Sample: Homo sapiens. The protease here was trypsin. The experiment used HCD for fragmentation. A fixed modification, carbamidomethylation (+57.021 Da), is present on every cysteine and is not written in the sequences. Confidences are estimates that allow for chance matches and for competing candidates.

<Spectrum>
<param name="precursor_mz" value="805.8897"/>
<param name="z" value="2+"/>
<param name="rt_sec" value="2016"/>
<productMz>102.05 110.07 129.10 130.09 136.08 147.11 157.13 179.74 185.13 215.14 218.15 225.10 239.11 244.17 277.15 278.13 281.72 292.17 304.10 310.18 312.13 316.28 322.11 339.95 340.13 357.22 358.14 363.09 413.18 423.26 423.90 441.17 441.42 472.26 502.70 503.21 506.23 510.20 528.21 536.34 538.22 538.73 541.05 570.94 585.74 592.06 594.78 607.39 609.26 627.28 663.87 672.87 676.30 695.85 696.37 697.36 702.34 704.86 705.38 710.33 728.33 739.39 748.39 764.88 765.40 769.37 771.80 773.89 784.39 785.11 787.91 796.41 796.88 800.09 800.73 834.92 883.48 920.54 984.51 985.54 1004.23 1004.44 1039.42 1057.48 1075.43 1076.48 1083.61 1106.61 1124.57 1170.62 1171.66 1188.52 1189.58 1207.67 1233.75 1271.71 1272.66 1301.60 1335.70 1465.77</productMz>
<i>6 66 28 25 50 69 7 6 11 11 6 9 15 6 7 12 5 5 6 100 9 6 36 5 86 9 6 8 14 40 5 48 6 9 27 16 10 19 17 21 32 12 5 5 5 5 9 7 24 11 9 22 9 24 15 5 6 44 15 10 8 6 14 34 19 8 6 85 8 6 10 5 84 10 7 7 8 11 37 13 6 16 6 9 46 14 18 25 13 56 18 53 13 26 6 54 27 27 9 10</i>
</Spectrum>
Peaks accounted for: {"147.11": "y1 +K", "310.18": "y2 +Y", "423.26": "y3 +L", "536.34": "y4 +L", "607.39": "y5 +A", "883.48": "y7 +M[Oxidation]E", "984.51": "y8 +T", "1170.62": "y10 +SV", "704.86": "y12^2+ +HT", "340.13": "b3 +DSH", "441.17": "b4 +T", "528.21": "b5 +S", "627.28": "b6 +V", "728.33": "b7 +T", "502.70": "b9^2+ +M[Oxidation]E", "1075.43": "b10 +A", "538.22": "b10^2+", "1188.52": "b11 +L", "1301.60": "b12 +L", "129.10": "y1-H2O", "130.09": "y1-NH3", "292.17": "y2-H2O", "1106.61": "y10-CH4SO", "672.87": "y12-CH4SO^2+", "695.85": "y12-H2O^2+", "322.11": "b3-H2O", "510.20": "b5-H2O", "609.26": "b6-H2O", "312.13": "a3", "773.89": "prec-CH4SO^2+", "796.88": "prec-H2O^2+", "157.13": "int AL-CO", "185.13": "int AL", "225.10": "int SH", "239.11": "int HT", "277.15": "int LY", "102.05": "immonium E", "110.07": "immonium H", "136.08": "immonium Y"}
Top candidate: DSHTSVTM[Oxidation]EALLYK [very high, 99%]
Mods: oxidation on M8 | Molecular formula: C69H111N17O25S | Monoisotopic mass: 1609.7658 Da | Cleavages seen: 11 of 13 | Protein match: Active breakpoint cluster region-related protein (ABR, Q12979) | Protein positions: 225-238 | Species: Homo sapiens | Neutral mass: 1609.765 Da | Order not shown by the fragments: D1-S2, M8-E9